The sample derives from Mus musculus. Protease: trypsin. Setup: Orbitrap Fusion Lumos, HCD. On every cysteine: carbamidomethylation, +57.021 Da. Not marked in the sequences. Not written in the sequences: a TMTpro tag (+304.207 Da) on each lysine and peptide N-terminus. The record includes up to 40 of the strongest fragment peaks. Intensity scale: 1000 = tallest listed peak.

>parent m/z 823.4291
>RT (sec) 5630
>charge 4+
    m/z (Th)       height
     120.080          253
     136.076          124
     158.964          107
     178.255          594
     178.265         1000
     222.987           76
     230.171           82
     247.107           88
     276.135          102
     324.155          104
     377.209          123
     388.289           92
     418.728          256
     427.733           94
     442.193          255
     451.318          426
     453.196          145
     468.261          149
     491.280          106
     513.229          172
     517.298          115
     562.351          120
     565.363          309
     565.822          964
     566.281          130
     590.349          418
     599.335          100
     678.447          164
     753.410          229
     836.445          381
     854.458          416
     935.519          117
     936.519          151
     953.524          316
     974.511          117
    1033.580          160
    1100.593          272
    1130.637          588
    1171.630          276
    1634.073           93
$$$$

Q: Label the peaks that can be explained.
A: y7(2+) (565.822), y7 (1130.637), y1 (451.318), b3 (590.349), b5 (854.458), b5-H2O (836.445), b6 (953.524), y2 (565.363), b8 (1171.630), b7 (1100.593), PTNE internal (442.193), Imm-F (120.080), b4 (753.410), PTNEA internal (513.229), y3 (678.447), y6 (1033.580), PPEE internal (453.196), PPEEL internal (566.281), Imm-Y (136.076), a3 (562.351), b6-H2O (935.519), y6(2+) (517.298), b2 (491.280), PPE internal (324.155), FQ internal (276.135)

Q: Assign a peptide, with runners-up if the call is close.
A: EGVYTVFAPTNEAFQAMPPEELNK 99%

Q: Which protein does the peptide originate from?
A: Transforming growth factor-beta-induced protein ig-h3 (Tgfbi, P82198), residues 534 to 557.

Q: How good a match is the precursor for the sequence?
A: The m/z calculates to 823.4279, so the error is +1.4 ppm.